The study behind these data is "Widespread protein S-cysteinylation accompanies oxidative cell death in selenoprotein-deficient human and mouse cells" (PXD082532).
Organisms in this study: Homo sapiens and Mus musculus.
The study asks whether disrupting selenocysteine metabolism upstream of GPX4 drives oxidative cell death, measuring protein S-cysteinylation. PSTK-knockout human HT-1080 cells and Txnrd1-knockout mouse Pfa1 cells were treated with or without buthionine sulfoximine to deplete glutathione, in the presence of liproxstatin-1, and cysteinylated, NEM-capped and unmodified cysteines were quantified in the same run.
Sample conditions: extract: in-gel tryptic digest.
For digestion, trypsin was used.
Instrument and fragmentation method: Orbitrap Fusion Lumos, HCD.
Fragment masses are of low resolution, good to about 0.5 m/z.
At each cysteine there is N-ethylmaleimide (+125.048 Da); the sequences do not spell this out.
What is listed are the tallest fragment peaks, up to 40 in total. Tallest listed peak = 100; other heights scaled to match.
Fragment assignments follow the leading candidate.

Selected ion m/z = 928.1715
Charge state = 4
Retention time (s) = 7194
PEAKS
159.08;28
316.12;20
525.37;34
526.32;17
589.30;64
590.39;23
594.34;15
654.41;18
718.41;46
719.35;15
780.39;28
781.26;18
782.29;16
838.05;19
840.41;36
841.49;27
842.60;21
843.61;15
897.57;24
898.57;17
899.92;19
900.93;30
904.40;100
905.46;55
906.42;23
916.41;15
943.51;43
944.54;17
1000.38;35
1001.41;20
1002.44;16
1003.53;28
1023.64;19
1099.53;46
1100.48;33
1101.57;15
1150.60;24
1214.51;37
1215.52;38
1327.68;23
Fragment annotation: 159.08 [immonium W], 589.30 [y(5)], 590.39 [y(5) iso1], 594.34 [b(6)], 718.41 [y(6)], 719.35 [y(6) iso1], 780.39 [b(7)], 904.40 [y(7)], 905.46 [y(7) iso1], 943.51 [b(8)], 944.54 [b(8) iso1], 1000.38 [b(9)], 1001.41 [b(9) iso1], 1003.53 [y(8)], 1099.53 [b(10)], 1100.48 [b(10) iso1], 1150.60 [y(9)], 1214.51 [b(11)], 1327.68 [b(12)]
Plausible peptides: {"[Acetyl]-HAQGGTWYGVDINNEDIADNFEAFVWEPAM[Oxidation]VR": 0.35, "something else": 0.65}
Neutral mass: 3708.657 Da